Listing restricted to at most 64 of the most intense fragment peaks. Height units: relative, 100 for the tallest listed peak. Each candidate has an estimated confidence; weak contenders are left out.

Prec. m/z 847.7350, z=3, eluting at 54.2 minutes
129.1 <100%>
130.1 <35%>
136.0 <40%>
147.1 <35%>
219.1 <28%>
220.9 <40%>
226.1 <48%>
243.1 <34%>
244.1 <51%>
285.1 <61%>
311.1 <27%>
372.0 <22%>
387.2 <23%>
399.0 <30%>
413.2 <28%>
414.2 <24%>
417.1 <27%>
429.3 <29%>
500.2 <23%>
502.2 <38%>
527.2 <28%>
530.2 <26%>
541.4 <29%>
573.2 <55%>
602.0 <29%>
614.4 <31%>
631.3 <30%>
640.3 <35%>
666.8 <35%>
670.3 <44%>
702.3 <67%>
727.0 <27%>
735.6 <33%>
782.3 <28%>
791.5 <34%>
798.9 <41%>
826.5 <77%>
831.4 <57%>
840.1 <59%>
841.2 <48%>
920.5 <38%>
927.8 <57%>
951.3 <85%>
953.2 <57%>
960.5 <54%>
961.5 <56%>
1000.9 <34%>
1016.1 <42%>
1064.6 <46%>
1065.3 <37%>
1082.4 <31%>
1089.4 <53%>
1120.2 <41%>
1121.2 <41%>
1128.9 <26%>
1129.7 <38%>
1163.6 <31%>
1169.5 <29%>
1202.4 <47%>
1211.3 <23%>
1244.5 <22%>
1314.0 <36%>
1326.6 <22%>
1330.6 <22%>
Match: M(ox)HQNIAELEEQLEEEEAARQK - 98%
Modifications: oxidation on M1; Monoisotopic mass: 2540.1813 Da; Precursor error: +0.7 ppm; Share of listed intensity explained: 45%; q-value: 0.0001; Source protein: Myosin-9 (myh9.S, A0A1L8GGP5); Protein positions: 941-961; Organism: Xenopus laevis; Order not shown by the fragments: M1-H2, Q3-N4, A6-E7, A18-Q20
Annotated peaks:
129.1 <100%> (none)
130.1 <35%> (none)
136.0 <40%> (none)
147.1 <35%> (y(1))
219.1 <28%> (none)
220.9 <40%> (none)
226.1 <48%> (none)
243.1 <34%> (none)
244.1 <51%> (none)
285.1 <61%> (b(2))
311.1 <27%> (none)
372.0 <22%> (none)
387.2 <23%> (none)
399.0 <30%> (none)
413.2 <28%> (b(3) or y(3)-H2O)
414.2 <24%> (none)
417.1 <27%> (none)
429.3 <29%> (none)
500.2 <23%> (none)
502.2 <38%> (y(4))
527.2 <28%> (b(4))
530.2 <26%> (y(13) 3+)
541.4 <29%> (none)
573.2 <55%> (y(5))
602.0 <29%> (y(10) 2+)
614.4 <31%> (none)
631.3 <30%> (none)
640.3 <35%> (b(5))
666.8 <35%> (none)
670.3 <44%> (b(11) 2+)
702.3 <67%> (y(6))
727.0 <27%> (b(12) 2+)
735.6 <33%> (none)
782.3 <28%> (b(13)-H2O 2+)
791.5 <34%> (b(13) 2+)
798.9 <41%> (y(20) 3+ or b(20) 3+)
826.5 <77%> (none)
831.4 <57%> (y(7))
840.1 <59%> (b(7))
841.2 <48%> (none)
920.5 <38%> (b(15) 2+)
927.8 <57%> (none)
951.3 <85%> (y(16) 2+)
953.2 <57%> (b(8))
960.5 <54%> (y(8))
961.5 <56%> (none)
1000.9 <34%> (none)
1016.1 <42%> (none)
1064.6 <46%> (none)
1065.3 <37%> (none)
1082.4 <31%> (b(9))
1089.4 <53%> (y(9))
1120.2 <41%> (none)
1121.2 <41%> (none)
1128.9 <26%> (y(19) 2+)
1129.7 <38%> (none)
1163.6 <31%> (none)
1169.5 <29%> (none)
1202.4 <47%> (y(10))
1211.3 <23%> (b(10))
1244.5 <22%> (none)
1314.0 <36%> (none)
1326.6 <22%> (none)
1330.6 <22%> (y(11))

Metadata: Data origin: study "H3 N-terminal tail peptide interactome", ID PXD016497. Sample source (organism): Xenopus laevis. Recorded for this sample: material: egg extract; extract: biotinylated H3.3 N-terminal tail peptide pull-down, streptavidin beads. Proteolysis was carried out with trypsin. MS2 spectra: HCD, acquired on Orbitrap Fusion. Expect fragment mass errors of up to 0.5 m/z.